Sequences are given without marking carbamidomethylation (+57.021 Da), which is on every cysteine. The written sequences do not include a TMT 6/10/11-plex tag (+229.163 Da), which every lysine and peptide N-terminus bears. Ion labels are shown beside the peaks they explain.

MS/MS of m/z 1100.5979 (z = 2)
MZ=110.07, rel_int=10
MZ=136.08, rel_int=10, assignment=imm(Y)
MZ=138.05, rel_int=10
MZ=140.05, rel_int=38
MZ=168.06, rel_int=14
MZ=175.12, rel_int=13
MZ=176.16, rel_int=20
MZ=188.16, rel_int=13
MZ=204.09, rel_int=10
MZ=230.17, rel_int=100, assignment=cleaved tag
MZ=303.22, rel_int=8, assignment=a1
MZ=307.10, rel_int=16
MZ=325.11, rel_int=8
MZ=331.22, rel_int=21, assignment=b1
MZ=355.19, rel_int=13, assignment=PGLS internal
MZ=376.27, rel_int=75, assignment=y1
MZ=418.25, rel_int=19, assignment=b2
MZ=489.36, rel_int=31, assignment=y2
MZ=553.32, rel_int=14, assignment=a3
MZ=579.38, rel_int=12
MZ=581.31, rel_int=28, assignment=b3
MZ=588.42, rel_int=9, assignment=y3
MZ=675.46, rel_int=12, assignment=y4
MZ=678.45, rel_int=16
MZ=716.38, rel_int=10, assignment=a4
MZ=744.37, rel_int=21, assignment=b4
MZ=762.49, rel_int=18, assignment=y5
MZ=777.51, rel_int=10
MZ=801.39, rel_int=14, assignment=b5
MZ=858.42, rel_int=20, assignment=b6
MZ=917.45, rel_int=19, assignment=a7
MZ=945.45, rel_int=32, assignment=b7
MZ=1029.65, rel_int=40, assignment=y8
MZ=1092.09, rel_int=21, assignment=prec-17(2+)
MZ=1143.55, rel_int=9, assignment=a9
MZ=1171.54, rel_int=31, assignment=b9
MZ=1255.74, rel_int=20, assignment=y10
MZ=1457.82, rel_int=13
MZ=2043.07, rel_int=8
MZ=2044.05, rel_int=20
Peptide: TSYYGGSPEPGLSSVIK (confidence 99%)
Chemical formula: C94[13C]8H160N20[15N]2O31
Matched intensity: 72%
Backbone bonds with an ion: 13 of 16
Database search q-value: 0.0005

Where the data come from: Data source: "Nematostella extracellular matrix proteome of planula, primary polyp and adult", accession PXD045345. Taxonomy: Nematostella vectensis. Experimental condition: material: decellularized mesoglea (extracellular matrix). Proteins were subjected to digestion with trypsin. Acquired on Q Exactive.